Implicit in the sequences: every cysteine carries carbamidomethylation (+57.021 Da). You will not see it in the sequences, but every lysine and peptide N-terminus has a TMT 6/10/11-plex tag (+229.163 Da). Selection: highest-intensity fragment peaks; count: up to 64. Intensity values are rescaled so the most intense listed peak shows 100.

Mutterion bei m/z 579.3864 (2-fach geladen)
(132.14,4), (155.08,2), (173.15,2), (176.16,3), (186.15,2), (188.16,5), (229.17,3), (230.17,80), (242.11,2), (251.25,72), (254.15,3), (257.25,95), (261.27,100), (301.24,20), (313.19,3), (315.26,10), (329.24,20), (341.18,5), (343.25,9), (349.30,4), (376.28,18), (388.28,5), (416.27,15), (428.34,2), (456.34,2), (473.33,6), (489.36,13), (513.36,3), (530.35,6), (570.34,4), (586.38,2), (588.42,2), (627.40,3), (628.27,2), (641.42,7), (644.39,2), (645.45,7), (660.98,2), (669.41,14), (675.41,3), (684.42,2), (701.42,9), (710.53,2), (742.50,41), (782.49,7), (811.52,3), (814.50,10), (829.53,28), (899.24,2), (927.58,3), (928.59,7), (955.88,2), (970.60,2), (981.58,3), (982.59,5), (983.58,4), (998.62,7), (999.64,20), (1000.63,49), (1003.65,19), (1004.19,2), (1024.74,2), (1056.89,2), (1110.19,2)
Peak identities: 376.28 = y1, 489.36 = y2, 588.42 = y3, 645.45 = y4, 742.50 = y5, 829.53 = y6, 329.24 = b1, 416.27 = b2, 570.34 = b4, 669.41 = b5, 782.49 = b6, 811.52 = y6-H2O, 301.24 = a1, 388.28 = a2, 641.42 = a5, 242.11 = internal SPG, 254.15 = internal PGV, 341.18 = internal SPGV, 230.17 = tag ion
Peptide call: VSPGVIK [0.99]
PTMs: only the fixed ones | Molecular formula: C48[13C]8H98N10[15N]2O13 | Monoisotopic mass: 1156.7585 Da | Mass error: -0.3 ppm | Matched intensity: 37% | Backbone bonds with an ion: 6 of 6 | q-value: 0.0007 | Precursor neutral mass: 1156.758 Da

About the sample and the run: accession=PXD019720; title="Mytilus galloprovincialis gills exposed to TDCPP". Sample: Mytilus galloprovincialis. Sample details: run type: fraction series; material: gills; mixed conditions: control, solvent control (acetone) and TDCPP 10 µg/L at 7 and 28 days; extract: high pH reversed-phase peptide fraction; fraction: fraction 7. Protein cleavage by trypsin. Tandem mass spectra were obtained on LTQ Orbitrap Elite.